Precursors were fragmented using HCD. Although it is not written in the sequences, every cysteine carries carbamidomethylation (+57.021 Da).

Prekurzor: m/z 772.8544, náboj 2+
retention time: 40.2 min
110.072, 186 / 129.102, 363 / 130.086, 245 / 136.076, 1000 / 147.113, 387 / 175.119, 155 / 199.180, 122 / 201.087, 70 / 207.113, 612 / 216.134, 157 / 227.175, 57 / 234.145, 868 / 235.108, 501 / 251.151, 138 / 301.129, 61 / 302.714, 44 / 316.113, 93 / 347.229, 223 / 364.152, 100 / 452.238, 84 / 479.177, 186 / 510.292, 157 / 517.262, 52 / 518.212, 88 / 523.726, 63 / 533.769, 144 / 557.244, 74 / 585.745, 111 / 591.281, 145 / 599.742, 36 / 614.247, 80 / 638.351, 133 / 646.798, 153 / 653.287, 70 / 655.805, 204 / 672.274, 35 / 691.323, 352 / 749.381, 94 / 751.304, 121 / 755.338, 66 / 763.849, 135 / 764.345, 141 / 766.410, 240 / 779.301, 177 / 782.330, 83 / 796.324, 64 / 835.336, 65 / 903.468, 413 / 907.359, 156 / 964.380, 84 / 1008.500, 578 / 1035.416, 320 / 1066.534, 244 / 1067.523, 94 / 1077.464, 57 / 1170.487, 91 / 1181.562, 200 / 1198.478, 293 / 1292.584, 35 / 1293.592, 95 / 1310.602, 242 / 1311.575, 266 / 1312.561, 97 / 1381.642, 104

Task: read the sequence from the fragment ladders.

Neutral precursor mass: 1543.694 Da, from m/z 772.8544 at charge 2+.

y ladder, read from the C-terminal end, beginning with water plus a proton (19.018):
y1 147.113: +128.095 = K
y2 234.145: +87.032 = S
y3 347.229: +113.084 = L/I
y4 510.292: +163.063 = Y
y5 638.351: +128.059 = Q
y6 766.410: +128.059 = Q
y7 903.468: +137.058 = H
y8 1066.534: +163.066 = Y
y9 1181.562: +115.028 = D
y10 1310.602: +129.040 = E
y11 1381.642: +71.040 = A
From the last y ion to the whole peptide (MH+): 163.06 = Y

The b-ion series, read from the N-terminus, with a start of 1.007 (one proton):
b2 235.108: +234.101 = tentatively A + Y, or F + S, or H + P, order unknown
b3 364.152: +129.044 = E
b4 479.177: +115.025 = D
b6 779.301: +300.124 = tentatively H + Y, or N + W, order unknown
b7 907.359: +128.058 = Q
b8 1035.416: +128.057 = Q
b9 1198.478: +163.062 = Y
b10 1311.575: +113.097 = L/I
From: last b ion; to: whole peptide (MH+ - H2O); difference: 215.12 = tentatively K + S, order unknown

The peptide in the match is YAEDYHQQYLSK, at 1543.694 Da by calculation. Telling L from I takes more than these masses.

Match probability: 0.99
Ions assigned: 110.072 = imm. H; 129.102 = y1-H2O; 130.086 = y1-NH3; 136.076 = imm. Y; 147.113 = y1; 201.087 = AE internal; 207.113 = a2; 216.134 = y2-H2O; 234.145 = y2; 235.108 = b2; 301.129 = YH internal; 316.113 = AED internal; 347.229 = y3; 364.152 = b3; 452.238 = y7^2; 479.177 = b4; 510.292 = y4; 518.212 = b8^2; 533.769 = y8^2; 557.244 = YHQQ internal; 591.281 = y9^2; 599.742 = b9^2; 638.351 = y5; 646.798 = y10-H2O^2; 655.805 = y10^2; 691.323 = y11^2; 749.381 = y6-NH3; 751.304 = a6; 763.849 = precursor-H2O^2; 764.345 = precursor-NH3^2; 766.410 = y6; 779.301 = b6; 903.468 = y7; 907.359 = b7; 1035.416 = b8; 1066.534 = y8; 1170.487 = a9; 1181.562 = y9; 1198.478 = b9; 1292.584 = y10-H2O; 1310.602 = y10; 1311.575 = b10; 1381.642 = y11